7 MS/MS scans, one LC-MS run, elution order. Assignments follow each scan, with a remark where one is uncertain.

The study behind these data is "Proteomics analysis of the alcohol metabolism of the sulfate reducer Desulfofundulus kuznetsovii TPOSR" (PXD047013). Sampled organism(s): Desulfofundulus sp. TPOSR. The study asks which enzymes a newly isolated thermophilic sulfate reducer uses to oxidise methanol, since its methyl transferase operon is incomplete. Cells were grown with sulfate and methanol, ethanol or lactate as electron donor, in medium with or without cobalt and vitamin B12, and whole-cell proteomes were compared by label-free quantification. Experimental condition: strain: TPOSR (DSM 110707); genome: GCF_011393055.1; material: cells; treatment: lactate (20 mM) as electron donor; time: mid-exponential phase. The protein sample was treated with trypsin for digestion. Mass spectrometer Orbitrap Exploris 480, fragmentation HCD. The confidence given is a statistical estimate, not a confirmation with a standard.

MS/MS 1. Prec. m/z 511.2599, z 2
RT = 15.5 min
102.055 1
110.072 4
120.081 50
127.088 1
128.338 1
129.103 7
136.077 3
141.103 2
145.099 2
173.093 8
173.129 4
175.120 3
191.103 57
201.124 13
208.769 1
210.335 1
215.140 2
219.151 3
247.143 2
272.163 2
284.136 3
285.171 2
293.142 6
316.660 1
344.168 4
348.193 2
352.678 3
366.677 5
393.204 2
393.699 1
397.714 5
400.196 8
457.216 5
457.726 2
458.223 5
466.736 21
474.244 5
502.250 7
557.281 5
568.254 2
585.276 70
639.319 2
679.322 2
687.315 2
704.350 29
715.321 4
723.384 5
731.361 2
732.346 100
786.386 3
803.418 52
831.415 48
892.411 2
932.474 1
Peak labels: no ion series assigned
Suggested sequence: unknown

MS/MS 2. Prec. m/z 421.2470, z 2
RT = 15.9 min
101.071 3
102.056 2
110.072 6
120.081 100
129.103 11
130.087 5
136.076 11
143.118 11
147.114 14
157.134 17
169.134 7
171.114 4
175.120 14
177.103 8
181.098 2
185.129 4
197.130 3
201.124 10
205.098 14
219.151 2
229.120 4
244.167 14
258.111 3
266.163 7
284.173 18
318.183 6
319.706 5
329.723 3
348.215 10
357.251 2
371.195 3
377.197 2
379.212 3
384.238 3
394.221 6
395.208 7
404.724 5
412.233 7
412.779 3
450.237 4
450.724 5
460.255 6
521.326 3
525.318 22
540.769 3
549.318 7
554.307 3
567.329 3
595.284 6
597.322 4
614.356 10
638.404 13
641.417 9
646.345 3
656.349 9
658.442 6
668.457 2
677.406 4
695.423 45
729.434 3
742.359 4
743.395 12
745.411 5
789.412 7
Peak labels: no ion series assigned
Suggested sequence: unidentified

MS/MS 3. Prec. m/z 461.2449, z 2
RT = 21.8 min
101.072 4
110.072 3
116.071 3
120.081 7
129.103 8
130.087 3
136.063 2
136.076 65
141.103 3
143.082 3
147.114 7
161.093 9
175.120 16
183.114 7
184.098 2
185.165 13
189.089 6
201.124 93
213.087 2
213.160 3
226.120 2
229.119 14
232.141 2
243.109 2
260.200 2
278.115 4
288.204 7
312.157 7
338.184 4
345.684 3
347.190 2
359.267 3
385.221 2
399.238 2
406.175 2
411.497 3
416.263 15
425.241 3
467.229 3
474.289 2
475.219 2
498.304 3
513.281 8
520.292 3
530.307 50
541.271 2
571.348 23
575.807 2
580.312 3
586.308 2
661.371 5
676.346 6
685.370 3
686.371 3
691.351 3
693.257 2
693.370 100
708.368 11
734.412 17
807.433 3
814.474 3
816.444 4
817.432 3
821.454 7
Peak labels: y1 at 175.120, y2 at 288.204, y3 at 416.263, y4 at 530.307, y5 at 693.370, y5²⁺ at 347.190, b2 at 229.119, y3-NH3 at 399.238, y4-NH3 at 513.281, y5-NH3 at 676.346, a2 at 201.124, internal NQ at 243.109, internal YN at 278.115, internal YNQ at 406.175, imm. Q at 101.072, imm. Y at 136.076
Suggested sequence: DLYNQIR
Probability: 0.85
Next best: other (0.15)

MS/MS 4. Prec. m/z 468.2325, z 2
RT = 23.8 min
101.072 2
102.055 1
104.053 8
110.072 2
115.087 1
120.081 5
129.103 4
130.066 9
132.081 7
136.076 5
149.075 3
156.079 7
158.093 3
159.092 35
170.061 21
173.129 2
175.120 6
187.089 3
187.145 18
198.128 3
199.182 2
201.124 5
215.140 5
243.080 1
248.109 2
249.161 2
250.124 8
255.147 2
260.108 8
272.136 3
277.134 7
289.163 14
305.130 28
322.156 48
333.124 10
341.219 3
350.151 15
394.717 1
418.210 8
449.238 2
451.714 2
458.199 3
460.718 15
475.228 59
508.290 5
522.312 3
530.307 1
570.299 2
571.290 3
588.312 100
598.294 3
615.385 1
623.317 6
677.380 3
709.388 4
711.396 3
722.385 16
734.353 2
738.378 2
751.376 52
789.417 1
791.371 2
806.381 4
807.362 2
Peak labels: no ion series assigned
Suggested sequence: none found

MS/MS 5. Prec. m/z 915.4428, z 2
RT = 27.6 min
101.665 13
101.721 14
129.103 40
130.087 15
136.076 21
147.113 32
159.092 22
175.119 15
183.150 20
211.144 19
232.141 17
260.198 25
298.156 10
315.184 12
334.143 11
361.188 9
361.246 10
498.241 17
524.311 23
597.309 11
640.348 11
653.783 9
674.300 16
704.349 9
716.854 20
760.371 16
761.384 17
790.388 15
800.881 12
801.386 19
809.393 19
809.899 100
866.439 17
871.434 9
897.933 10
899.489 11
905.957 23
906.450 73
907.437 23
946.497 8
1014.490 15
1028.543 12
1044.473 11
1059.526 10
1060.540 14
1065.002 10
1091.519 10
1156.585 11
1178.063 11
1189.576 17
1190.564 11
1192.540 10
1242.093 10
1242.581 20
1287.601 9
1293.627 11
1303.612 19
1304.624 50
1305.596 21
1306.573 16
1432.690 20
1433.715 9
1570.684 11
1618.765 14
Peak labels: no ion series assigned
Suggested sequence: no reliable match

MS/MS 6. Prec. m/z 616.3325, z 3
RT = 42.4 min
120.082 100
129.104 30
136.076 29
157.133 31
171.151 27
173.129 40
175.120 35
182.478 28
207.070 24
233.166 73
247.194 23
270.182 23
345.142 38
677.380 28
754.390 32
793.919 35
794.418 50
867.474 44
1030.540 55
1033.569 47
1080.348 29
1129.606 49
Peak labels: no ion series assigned
Suggested sequence: no reliable match

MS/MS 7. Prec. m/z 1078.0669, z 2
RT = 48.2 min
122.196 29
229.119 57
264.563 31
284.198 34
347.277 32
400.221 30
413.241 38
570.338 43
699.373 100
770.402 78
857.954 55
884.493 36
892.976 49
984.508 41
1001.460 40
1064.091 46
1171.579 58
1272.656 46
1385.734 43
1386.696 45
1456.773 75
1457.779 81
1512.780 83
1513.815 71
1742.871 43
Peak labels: no ion series assigned
Suggested sequence: none found